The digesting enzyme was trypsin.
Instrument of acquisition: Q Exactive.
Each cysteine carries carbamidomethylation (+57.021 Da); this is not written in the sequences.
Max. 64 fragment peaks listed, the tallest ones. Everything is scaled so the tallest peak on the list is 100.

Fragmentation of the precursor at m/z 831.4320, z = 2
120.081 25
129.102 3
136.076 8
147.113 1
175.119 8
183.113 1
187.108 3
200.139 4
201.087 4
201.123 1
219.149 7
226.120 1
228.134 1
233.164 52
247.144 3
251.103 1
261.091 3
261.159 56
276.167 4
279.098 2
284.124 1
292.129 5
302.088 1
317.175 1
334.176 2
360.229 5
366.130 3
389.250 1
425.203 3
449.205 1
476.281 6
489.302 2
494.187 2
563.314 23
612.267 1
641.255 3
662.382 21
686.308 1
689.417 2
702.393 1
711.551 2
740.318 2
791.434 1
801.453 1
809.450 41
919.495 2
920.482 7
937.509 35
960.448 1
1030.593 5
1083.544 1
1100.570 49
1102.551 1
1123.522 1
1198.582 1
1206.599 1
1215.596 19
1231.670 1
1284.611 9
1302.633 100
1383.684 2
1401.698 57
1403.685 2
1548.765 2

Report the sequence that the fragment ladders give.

The precursor m/z of 831.4320 at charge 2+ translates to a neutral mass of 1660.849 Da.

Take water plus a proton (19.018) as the start and read the y series from the C-terminus:
y1 175.119: +156.101 = R
y2 276.167: +101.048 = T
y3 389.250: +113.083 = L/I
y4 476.281: +87.031 = S
y5 563.314: +87.033 = S
y6 662.382: +99.068 = V
y7 809.450: +147.068 = F
y8 937.509: +128.059 = Q
y9 1100.570: +163.061 = Y
y10 1215.596: +115.026 = D
y11 1302.633: +87.037 = S
y12 1401.698: +99.065 = V
y13 1548.765: +147.067 = F
Gap between the last y ion and the whole peptide (MH+): 113.09 = L/I

We read the b series from the N-terminus, starting from a proton (1.007):
b2 261.159: +260.152 = a gap that could be F + L/I
b3 360.229: +99.070 = V

The sequence assigned to this spectrum is IFVSDYQFVSSITR, and its computed mass is 1660.846 Da. The ladders do not distinguish L from I.

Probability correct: 99%
Peak assignments:
1302.633  y11
1401.698  y12
261.159  b2
233.164  a2
1100.570  y9
809.450  y7
937.509  y8
120.081  imm F
563.314  y5
662.382  y6
1215.596  y10
1284.611  y11-H2O
136.076  imm Y
175.119  y1
920.482  y8-NH3
219.149  int. FV-CO
476.281  y4
360.229  b3
292.129  int. YQ
276.167  y2
247.144  int. FV
366.130  int. SDY
187.108  int. VS
1548.765  y13
1383.684  y12-H2O
494.187  int. SDYQ
279.098  int. DY
334.176  int. FVS
919.495  y8-H2O
1083.544  y9-NH3
201.123  int. SI
1198.582  y10-NH3
251.103  int. DY-CO
449.205  int. FVSD
389.250  y3
183.113  int. SI-H2O
791.434  y7-H2O